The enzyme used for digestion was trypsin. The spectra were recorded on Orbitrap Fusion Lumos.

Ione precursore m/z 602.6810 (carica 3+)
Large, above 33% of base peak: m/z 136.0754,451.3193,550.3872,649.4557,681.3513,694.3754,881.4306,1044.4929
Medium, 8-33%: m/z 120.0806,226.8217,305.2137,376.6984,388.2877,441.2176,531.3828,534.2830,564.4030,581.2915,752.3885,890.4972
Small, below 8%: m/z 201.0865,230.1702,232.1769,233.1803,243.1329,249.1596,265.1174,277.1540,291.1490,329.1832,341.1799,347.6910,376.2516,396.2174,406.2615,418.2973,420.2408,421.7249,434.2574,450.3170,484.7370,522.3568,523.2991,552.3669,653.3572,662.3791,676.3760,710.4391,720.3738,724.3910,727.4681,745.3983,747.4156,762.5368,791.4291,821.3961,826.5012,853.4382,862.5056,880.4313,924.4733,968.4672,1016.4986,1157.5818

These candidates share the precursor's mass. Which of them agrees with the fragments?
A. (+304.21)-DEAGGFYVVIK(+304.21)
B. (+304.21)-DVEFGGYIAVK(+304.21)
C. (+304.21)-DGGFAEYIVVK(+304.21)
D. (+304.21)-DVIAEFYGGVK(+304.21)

(+304.21)-DGGFAEYIVVK(+304.21), candidate C. Compare the matched b and y ions: 6 for A, 3 for B, 11 for C and 3 for D.

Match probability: 0.99
Peak annotations: 451.3193 [y1]; 550.3872 [y2]; 649.4557 [y3]; 762.5368 [y4]; 420.2408 [b1]; 534.2830 [b3]; 681.3513 [b4]; 752.3885 [b5]; 881.4306 [b6]; 1044.4929 [b7]; 1157.5818 [b8]; 653.3572 [a4]; 724.3910 [a5]; 853.4382 [a6]; 1016.4986 [a7]; 201.0865 [internal AE]; 249.1596 [internal YI-CO]; 277.1540 [internal YI]; 120.0806 [imm(F)]; 136.0754 [imm(Y)]; 305.2137 [cleaved tag]